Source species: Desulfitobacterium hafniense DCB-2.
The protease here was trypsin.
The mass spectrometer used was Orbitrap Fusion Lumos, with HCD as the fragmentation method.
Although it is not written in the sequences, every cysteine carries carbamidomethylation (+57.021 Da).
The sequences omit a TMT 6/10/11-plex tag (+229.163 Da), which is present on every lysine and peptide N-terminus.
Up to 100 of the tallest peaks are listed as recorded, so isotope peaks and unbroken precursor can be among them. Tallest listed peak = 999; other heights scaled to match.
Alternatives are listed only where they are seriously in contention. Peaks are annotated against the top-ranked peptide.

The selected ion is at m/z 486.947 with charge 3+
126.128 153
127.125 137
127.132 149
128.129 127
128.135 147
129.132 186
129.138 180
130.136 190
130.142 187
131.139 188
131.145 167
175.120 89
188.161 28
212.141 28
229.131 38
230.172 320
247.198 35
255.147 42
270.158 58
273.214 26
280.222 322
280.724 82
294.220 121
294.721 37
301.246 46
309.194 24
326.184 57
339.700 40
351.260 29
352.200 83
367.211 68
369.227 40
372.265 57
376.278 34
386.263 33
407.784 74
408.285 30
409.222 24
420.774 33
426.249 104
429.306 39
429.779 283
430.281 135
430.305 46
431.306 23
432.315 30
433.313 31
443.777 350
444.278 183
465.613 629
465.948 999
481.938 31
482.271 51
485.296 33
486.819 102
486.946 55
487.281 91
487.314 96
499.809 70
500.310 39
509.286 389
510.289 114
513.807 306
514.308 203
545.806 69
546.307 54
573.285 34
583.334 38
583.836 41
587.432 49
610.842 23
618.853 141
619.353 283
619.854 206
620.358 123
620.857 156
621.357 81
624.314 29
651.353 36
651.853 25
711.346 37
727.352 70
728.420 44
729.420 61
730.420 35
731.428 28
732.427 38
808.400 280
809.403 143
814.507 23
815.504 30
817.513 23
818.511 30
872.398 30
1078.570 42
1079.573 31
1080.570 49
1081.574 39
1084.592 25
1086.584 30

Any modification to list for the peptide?
Yes, specifically oxidation on M5.

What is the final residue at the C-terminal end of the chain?
R (arginine).

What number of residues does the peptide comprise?
9 amino acid residues.

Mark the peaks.
y1+ at 175.120 | y3+ at 369.227 | y4+ at 426.249 | y5+ at 573.285 | y8+ at 872.398 | b1+ at 587.432 | b1++ at 294.220 | b3++ at 386.263 | b4++ at 443.777 | b6++ at 545.806 | y2-NH3+ at 255.147 | y3-NH3+ at 352.200 | y4-NH3+ at 409.222 | y5-CH4SO+ at 509.286 | y6-CH4SO+ at 624.314 | y7-CH4SO+ at 711.346 | y8-CH4SO+ at 808.400 | parent-CH4SO+++ at 465.613 | parent+++ at 486.946 | tag ion at 230.172 | tag reporter at 126.128 | tag reporter at 127.125 | tag reporter at 127.132 | tag reporter at 128.129 | tag reporter at 128.135 | tag reporter at 129.132 | tag reporter at 129.138 | tag reporter at 130.136 | tag reporter at 130.142 | tag reporter at 131.139 | tag reporter at 131.145 | b1++ isotope at 294.721 | b4++ isotope at 444.278 | parent-CH4SO+++ isotope at 465.948 | parent+++ isotope at 487.281 | y5-CH4SO+ isotope at 510.289 | b6++ isotope at 546.307 | y8-CH4SO+ isotope at 809.403

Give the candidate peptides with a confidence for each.
KPSDM(ox)GPPR
Assignment confidence: confident, 99%

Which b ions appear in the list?
b1, b3, b4 and b6.

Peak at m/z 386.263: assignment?
The ion at m/z 386.263 is b3++, corresponding to the first 3 residues (KPS), charge 2+.

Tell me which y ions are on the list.
y1, y3, y4, y5 and y8.

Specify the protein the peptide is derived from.
Transcriptional regulator, PadR-like family (Dhaf_1680, B8FPR2), residues 65 to 73.